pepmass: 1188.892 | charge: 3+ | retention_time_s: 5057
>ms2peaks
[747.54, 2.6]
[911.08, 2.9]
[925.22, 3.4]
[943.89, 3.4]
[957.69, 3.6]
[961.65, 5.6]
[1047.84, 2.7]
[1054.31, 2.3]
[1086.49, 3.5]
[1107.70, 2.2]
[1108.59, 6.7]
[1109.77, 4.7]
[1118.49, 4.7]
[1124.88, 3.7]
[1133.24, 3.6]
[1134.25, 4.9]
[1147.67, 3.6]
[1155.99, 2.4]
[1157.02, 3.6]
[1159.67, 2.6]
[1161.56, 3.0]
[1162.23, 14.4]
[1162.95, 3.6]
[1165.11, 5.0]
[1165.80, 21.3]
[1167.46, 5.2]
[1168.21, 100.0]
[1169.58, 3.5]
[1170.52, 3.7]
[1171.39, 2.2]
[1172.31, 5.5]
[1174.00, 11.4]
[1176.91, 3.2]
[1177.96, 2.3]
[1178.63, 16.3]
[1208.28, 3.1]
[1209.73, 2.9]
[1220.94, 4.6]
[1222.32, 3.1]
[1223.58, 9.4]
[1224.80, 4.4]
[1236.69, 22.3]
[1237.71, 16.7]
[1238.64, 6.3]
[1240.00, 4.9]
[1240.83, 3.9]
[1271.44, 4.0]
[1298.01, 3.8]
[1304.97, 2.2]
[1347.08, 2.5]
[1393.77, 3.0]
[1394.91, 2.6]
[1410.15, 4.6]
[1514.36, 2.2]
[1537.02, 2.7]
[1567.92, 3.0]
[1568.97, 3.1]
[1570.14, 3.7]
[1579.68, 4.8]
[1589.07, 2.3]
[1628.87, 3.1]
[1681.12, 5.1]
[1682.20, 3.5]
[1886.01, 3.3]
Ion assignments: 1236.69 [b9] | 1237.71 [b9 isotope] | 1223.58 [y10] | 1108.59 [b8] | 961.65 [b7] | 1109.77 [b8 isotope] | 957.69 [y8] | 1568.97 [b12 isotope] | 1393.77 [y12] | 1567.92 [b12] | 1394.91 [y12 isotope] | 747.54 [b5] | 1304.97 [b22^2+]
Proposed sequence: [Carbamidomethyl]-FRC[Carbamidomethyl]PETLFQPSFIGM[Oxidation]ESAGIHETTYNSIMK
Probability: 25%
Competing matches: FRC[Carbamidomethyl]PE[Carbamidomethyl]TLFQPSFIGM[Oxidation]ESAGIHETTYNSIMK [10%]
The peaks do not settle the modification site.
Measured neutral mass: 3563.654 Da

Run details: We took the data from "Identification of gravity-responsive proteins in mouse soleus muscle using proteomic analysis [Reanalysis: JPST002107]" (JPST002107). In terms of species, the sample is from Mus musculus. Sample details: strain: C57BL/6J; material: soleus muscle; treatment: hindlimb unloading. The proteins had been digested by trypsin. Note that the instrument was LTQ Orbitrap Elite. Fragments were measured at unit resolution, so match them within 0.5 m/z.